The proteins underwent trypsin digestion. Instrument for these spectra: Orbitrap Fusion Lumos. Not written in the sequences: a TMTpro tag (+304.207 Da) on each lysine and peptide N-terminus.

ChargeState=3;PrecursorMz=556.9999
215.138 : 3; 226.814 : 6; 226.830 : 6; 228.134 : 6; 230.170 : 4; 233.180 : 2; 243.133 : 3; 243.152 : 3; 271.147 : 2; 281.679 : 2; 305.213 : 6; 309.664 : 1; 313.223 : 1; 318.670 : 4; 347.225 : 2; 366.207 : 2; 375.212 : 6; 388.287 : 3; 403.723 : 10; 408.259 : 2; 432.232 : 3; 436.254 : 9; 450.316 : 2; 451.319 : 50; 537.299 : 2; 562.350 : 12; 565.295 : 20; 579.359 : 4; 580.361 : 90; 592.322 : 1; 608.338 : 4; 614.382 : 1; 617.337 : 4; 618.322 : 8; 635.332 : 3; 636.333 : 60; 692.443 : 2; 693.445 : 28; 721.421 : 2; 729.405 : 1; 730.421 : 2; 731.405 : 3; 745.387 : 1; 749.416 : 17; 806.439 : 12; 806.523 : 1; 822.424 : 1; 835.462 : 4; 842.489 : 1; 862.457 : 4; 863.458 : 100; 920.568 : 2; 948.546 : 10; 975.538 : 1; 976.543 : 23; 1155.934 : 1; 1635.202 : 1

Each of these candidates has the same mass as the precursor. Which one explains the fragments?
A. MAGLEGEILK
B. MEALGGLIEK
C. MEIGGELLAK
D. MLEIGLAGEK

Answer: B (MEALGGLIEK). Series b and y, matched ions: 5 for A, 13 for B, 3 for C and 3 for D.

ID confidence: 0.99
Fragment assignments: 451.319 is y1 +K, 580.361 is y2 +E, 693.445 is y3 +I, 347.225 is y3(2+), 806.523 is y4 +L, 920.568 is y6 +GG, 436.254 is b1 +M, 565.295 is b2 +E, 636.333 is b3 +A, 749.416 is b4 +L, 806.439 is b5 +G, 863.458 is b6 +G, 976.543 is b7 +L, 562.350 is y2-H2O, 281.679 is y2-H2O(2+), 618.322 is b3-H2O, 731.405 is b4-H2O, 408.259 is a1, 537.299 is a2, 608.338 is a3, 721.421 is a4, 835.462 is a6, 948.546 is a7, 215.138 is int IE-CO, 228.134 is int LGG, 243.133 is int IE, 305.213 is tag ion